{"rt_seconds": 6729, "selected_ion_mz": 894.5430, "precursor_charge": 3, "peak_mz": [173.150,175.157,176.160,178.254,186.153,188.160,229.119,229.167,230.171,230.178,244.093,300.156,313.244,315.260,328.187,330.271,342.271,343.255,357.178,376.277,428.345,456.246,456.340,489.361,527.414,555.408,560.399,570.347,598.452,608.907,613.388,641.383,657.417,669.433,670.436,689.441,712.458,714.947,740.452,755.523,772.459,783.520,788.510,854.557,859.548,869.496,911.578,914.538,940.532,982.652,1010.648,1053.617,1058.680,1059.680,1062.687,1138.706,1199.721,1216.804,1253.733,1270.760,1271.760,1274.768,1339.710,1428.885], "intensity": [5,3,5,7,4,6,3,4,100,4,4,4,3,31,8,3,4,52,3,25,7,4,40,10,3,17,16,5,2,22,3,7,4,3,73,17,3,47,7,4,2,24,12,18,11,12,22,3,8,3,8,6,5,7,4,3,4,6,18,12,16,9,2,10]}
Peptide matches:
1. (+229.16)-IIVDLAGVQDPDK(+229.16)AVEALK(+229.16) (99%)
Formula: C113[13C]12H212N25[15N]3O35 | Error: +3.3 ppm | Bonds covered: 17 of 18 | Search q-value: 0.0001 | Protein: Multifunctional fusion protein (secD, B8FQU8) | Order taken from the database: P11-D12
Peak labels: 229.12 -> internal DL; 230.17 -> tag ion; 244.09 -> internal QD; 300.16 -> internal DLA; 315.26 -> a1; 328.19 -> internal IVD; 343.26 -> b1; 357.18 -> internal DLAG; 376.28 -> y1; 428.35 -> a2; 456.34 -> b2; 489.36 -> y2; 527.41 -> a3; 555.41 -> b3; 560.40 -> y3; 570.35 -> internal PDK(+229.16); 608.91 -> y7^2; 641.38 -> internal PDK(+229.16)A; 657.42 -> y8-18^2; 670.44 -> b4; 689.44 -> y4; 714.95 -> y9^2; 740.45 -> internal PDK(+229.16)AV; 755.52 -> a5; 772.46 -> y10^2; 783.52 -> b5; 788.51 -> y5; 854.56 -> b6; 859.55 -> y6; 869.50 -> internal PDK(+229.16)AVE; 911.58 -> b7; 914.54 -> y13^2; 982.65 -> a8; 1010.65 -> b8; 1138.71 -> b9; 1216.80 -> y7; 1253.73 -> b10; 1428.89 -> y9

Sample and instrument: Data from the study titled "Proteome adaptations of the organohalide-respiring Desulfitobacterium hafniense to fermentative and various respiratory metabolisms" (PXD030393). Source organism: Desulfitobacterium hafniense DCB-2. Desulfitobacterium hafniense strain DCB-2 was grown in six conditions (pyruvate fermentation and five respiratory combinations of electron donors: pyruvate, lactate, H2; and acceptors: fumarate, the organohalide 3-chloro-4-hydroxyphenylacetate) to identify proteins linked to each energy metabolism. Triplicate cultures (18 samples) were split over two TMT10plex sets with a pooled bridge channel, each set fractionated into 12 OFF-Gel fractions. Recorded for this sample: strain: DCB-2; material: cells; extract: OFF-Gel peptide fraction; fraction: 01. Protein cleavage by trypsin. Recorded with HCD fragmentation (instrument: Orbitrap Fusion Lumos).